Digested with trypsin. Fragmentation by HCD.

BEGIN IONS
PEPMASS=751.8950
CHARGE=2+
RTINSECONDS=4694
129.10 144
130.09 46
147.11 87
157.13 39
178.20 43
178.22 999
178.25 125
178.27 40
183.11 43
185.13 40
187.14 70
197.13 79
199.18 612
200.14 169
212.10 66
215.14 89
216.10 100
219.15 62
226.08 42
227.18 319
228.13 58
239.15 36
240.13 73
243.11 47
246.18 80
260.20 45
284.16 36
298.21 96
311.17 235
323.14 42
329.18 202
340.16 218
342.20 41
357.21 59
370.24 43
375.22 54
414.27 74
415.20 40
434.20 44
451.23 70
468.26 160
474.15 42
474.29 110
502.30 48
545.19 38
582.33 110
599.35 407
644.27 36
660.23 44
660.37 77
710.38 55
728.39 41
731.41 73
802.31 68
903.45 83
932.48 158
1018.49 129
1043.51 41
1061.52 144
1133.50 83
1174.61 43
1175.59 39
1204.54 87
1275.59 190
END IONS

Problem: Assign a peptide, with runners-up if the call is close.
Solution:
1. LTNIEGFEPNQKL (99%)

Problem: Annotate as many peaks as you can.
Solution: 260.20 (y2 +KL), 502.30 (y4 +NQ), 599.35 (y5 +P), 728.39 (y6 +E), 932.48 (y8 +GF), 1061.52 (y9 +E), 1174.61 (y10 +I), 215.14 (b2 +LT), 329.18 (b3 +N), 370.24 (y3-H2O), 582.33 (y5-NH3), 710.38 (y6-H2O), 1043.51 (y9-H2O), 197.13 (b2-H2O), 311.17 (b3-H2O), 187.14 (a2), 340.16 (int PNQ), 468.26 (int PNQK)